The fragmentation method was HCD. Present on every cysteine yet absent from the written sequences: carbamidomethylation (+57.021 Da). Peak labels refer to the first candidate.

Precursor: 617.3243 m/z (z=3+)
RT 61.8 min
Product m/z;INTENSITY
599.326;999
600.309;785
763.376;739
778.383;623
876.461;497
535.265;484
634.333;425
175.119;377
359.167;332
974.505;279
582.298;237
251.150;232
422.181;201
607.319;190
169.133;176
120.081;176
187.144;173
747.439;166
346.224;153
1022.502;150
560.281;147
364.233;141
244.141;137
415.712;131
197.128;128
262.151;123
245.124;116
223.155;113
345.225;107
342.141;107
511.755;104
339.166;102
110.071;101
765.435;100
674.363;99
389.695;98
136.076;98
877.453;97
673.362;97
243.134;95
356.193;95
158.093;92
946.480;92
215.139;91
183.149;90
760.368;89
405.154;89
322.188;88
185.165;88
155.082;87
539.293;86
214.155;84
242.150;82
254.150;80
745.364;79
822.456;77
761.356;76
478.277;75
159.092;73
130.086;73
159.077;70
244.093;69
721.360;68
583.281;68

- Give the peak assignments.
  175.12  y1 +R
262.15  y2 +S
422.18  y3 +C
535.27  y4 +I
634.33  y5 +V
763.38  y6 +E
876.46  y7 +L
251.15  b2 +HL
364.23  b3 +I
478.28  b5 +GG
607.32  b6 +E
721.36  b7 +N
778.38  b8 +G
389.70  b8^2
974.51  b10 +PV
158.09  y1-NH3
244.14  y2-H2O
245.12  y2-NH3
405.15  y3-NH3
745.36  y6-H2O
346.22  b3-H2O
760.37  b8-H2O
761.36  b8-NH3
600.31  b12-NH3^2
223.16  a2
155.08  GP internal
169.13  PV-CO internal
197.13  PV internal
215.14  LE-CO internal
243.13  LE internal
244.09  EN internal
254.15  GPV internal
110.07  imm. H

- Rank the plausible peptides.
  HLIGGENGPVLEVICSR - confident

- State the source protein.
  U5 small nuclear ribonucleoprotein 200 kDa helicase (SNRNP200, O75643), residues 1457 to 1473.

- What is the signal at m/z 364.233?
  For m/z 364.233, the assignment is b3: the first 3 residues (HLI), charge 1+.

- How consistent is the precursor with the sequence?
  The calculated m/z comes out at 617.3245, for an error of -0.3 ppm.